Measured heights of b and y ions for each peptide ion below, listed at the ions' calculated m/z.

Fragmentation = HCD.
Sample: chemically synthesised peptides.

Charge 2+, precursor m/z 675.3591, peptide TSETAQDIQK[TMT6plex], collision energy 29
- m=189.09 h=0.090 <b2>
- m=318.13 h=0.120 <b3>
- m=376.28 h=0.520 <y1>
- m=419.18 h=0.170 <b4>
- m=430.76 h=0.070 <y5 2+>
- m=466.27 h=0.030 <y6 2+>
- m=490.21 h=0.120 <b5>
- m=504.33 h=1.000 <y2>
- m=516.80 h=0.060 <y7 2+>
- m=581.32 h=0.040 <y8 2+>
- m=617.42 h=0.450 <y3>
- m=618.27 h=0.060 <b6>
- m=624.84 h=0.010 <y9 2+>
- m=732.45 h=0.800 <y4>
- m=733.30 h=0.140 <b7>
- m=846.38 h=0.070 <b8>
- m=860.50 h=0.680 <y5>
- m=931.54 h=0.350 <y6>
- m=974.44 h=0.010 <b9>
- m=1032.59 h=0.190 <y7>
- m=1161.63 h=0.040 <y8>

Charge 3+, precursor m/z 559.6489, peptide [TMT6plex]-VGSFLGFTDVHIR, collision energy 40
- m=175.12 h=0.320 <y1>
- m=213.13 h=0.120 <y3 2+>
- m=262.67 h=0.060 <y4 2+>
- m=288.20 h=0.140 <y2>
- m=320.18 h=0.020 <y5 2+>
- m=329.24 h=0.190 <b1>
- m=370.71 h=0.030 <y6 2+>
- m=386.26 h=0.160 <b2>
- m=425.26 h=0.250 <y3>
- m=473.29 h=0.940 <b3>
- m=524.33 h=0.640 <y4>
- m=620.36 h=1.000 <b4>
- m=639.36 h=0.300 <y5>
- m=733.44 h=0.240 <b5>
- m=740.40 h=0.360 <y6>
- m=790.47 h=0.480 <b6>
- m=887.47 h=0.100 <y7>
- m=937.53 h=0.030 <b7>
- m=944.49 h=0.370 <y8>
- m=1057.58 h=0.020 <y9>
- m=1153.61 h=0.030 <b9>

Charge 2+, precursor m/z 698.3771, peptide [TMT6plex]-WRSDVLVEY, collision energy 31
- m=182.08 h=0.090 <y1>
- m=311.12 h=0.050 <y2>
- m=387.71 h=0.440 <b4 2+>
- m=410.19 h=0.010 <y3>
- m=437.24 h=0.150 <b5 2+>
- m=493.78 h=0.440 <b6 2+>
- m=543.32 h=0.520 <b7 2+>
- m=572.35 h=0.020 <b2>
- m=607.84 h=1.000 <b8 2+>
- m=774.41 h=0.110 <b4>
- m=873.48 h=0.110 <b5>
- m=986.56 h=0.330 <b6>
- m=1085.63 h=0.270 <b7>
- m=1214.67 h=0.100 <b8>

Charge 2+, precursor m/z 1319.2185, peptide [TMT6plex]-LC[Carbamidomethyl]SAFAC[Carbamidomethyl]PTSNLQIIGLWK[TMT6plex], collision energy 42
- m=343.25 h=0.570 <b1>
- m=376.28 h=0.720 <y1>
- m=503.28 h=0.520 <b2>
- m=562.36 h=0.720 <y2>
- m=590.32 h=0.700 <b3>
- m=661.35 h=1.000 <b4>
- m=675.44 h=0.170 <y3>
- m=732.46 h=0.490 <y4>
- m=808.42 h=0.850 <b5>
- m=845.54 h=0.270 <y5>
- m=879.46 h=0.650 <b6>
- m=958.63 h=0.100 <y6>
- m=1039.49 h=0.520 <b7>
- m=1086.69 h=0.040 <y7>
- m=1237.59 h=0.040 <b9>
- m=1324.62 h=0.030 <b10>
- m=1438.67 h=0.040 <b11>

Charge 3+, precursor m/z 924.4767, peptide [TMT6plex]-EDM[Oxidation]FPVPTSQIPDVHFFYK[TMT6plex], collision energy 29
- m=359.21 h=0.020 <b1>
- m=376.28 h=0.300 <y1>
- m=474.24 h=0.100 <b2>
- m=485.77 h=0.130 <y5 2+>
- m=535.31 h=0.130 <y6 2+>
- m=539.34 h=0.190 <y2>
- m=621.28 h=0.090 <b3>
- m=641.35 h=0.370 <y8 2+>
- m=686.41 h=0.390 <y3>
- m=697.89 h=0.050 <y9 2+>
- m=768.34 h=0.270 <b4>
- m=833.48 h=0.470 <y4>
- m=904.48 h=0.120 <y13 2+>
- m=964.46 h=1.000 <b6>
- m=969.98 h=0.050 <b15 2+>
- m=970.53 h=0.260 <y5>
- m=1069.60 h=0.100 <y6>
- m=1149.60 h=0.040 <y17 2+>
- m=1162.57 h=0.050 <b8>
- m=1184.63 h=0.090 <y7>
- m=1249.60 h=0.040 <b9>
- m=1281.68 h=0.850 <y8>
- m=1377.66 h=0.140 <b10>
- m=1394.77 h=0.030 <y9>
- m=1490.74 h=0.130 <b11>

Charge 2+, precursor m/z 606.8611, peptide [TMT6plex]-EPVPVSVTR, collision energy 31
- m=175.12 h=0.170 <y1>
- m=276.17 h=0.020 <y2>
- m=329.70 h=0.010 <y6 2+>
- m=359.21 h=0.490 <b1>
- m=456.27 h=0.050 <b2>
- m=462.27 h=0.030 <y4>
- m=555.33 h=0.270 <b3>
- m=561.34 h=0.020 <y5>
- m=658.39 h=0.190 <y6>
- m=751.46 h=0.090 <b5>
- m=757.46 h=0.020 <y7>
- m=838.49 h=0.130 <b6>
- m=854.51 h=1.000 <y8>
- m=937.56 h=0.060 <b7>
- m=1038.60 h=0.070 <b8>

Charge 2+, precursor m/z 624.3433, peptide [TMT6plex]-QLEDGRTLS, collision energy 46
- m=106.05 h=0.020 <y1>
- m=219.13 h=0.050 <y2>
- m=358.23 h=0.920 <b1>
- m=464.76 h=0.120 <b6 2+>
- m=471.31 h=0.510 <b2>
- m=476.28 h=0.120 <y4>
- m=533.30 h=1.000 <y5>
- m=600.36 h=0.500 <b3>
- m=648.33 h=0.160 <y6>
- m=715.38 h=0.710 <b4>
- m=772.40 h=0.270 <b5>
- m=777.37 h=0.080 <y7>
- m=890.46 h=0.140 <y8>